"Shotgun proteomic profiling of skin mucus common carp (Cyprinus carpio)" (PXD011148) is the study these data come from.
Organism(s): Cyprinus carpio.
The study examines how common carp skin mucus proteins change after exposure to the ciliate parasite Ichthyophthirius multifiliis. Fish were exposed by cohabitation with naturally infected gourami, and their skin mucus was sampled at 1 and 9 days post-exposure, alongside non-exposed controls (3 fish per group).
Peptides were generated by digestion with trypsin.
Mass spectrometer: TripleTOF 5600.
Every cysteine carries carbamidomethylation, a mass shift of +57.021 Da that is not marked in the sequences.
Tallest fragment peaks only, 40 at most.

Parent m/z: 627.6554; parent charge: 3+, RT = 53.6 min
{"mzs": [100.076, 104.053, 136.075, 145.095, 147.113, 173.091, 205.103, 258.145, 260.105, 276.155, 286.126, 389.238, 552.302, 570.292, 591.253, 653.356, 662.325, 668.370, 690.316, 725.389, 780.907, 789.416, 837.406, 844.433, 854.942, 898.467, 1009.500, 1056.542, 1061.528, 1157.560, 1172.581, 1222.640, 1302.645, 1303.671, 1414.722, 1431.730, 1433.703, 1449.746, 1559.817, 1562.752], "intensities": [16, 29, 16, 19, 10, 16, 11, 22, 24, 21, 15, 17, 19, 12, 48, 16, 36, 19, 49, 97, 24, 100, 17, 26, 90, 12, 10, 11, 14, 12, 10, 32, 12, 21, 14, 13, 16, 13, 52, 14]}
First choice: ATMQNLNDRLATYLEK (prob. 0.99)
Elemental formula: C80H133N23O27S
Theoretical neutral mass: 1879.9462 Da
Share of listed intensity explained: 66%
Bonds covered: 11 of 15
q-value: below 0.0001
Protein: IF rod domain-containing protein (LOC109047310, A0A8C2BDE3)
Position in protein: 82-97
Neutral mass: 1879.944 Da
Residues the ladder does not order: A1-T2, N7-L10
Ion assignments:
104.053  imm(M)
136.075  imm(Y)
145.095  a2
147.113  y1
173.091  b2
258.145  y2-H2O
260.105  int MQ
276.155  y2
286.126  b3-H2O
389.238  y3
552.302  y4
570.292  b10-H2O²⁺
653.356  y5
668.370  y11²⁺
725.389  y12²⁺
780.907  y13-NH3²⁺
789.416  y13²⁺
854.942  y14²⁺
1157.560  b10
1222.640  y10
1449.746  y12
1559.817  y13-H2O